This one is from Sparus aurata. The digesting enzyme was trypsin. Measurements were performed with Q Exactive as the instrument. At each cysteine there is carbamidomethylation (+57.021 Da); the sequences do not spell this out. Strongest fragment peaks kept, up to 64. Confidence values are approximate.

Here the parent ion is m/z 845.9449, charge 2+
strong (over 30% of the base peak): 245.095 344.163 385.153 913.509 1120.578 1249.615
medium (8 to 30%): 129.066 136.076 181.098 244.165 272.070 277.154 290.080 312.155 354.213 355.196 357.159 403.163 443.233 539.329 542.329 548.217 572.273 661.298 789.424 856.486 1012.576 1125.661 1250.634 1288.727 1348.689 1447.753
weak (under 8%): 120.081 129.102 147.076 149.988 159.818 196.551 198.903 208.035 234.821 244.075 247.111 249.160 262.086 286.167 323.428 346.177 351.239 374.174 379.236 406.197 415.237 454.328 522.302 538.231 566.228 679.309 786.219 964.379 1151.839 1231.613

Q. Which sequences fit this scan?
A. ECIYLVGNSLGLQPK
Probability correct: 99%

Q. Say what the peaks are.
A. y9 = 913.509; b3-H2O = 385.153; y10 = 1012.576; b2 = 290.080; b3 = 403.163; b4-H2O = 548.217; y2 = 244.165; y11 = 1125.661; y12 = 1288.727; b2-H2O = 272.070; y3-H2O = 354.213; y5 = 542.329; y3-NH3 = 355.196; Imm-Y = 136.076; y8 = 856.486; b5-H2O = 661.298; int(IY) = 277.154; b4 = 566.228; a2 = 262.086; b5 = 679.309; int(IY-CO) = 249.160; a4 = 538.231; y1-H2O = 129.102

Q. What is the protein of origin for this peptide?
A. Kynureninase (KYNU, A0A671YWE1), residues 72 to 86.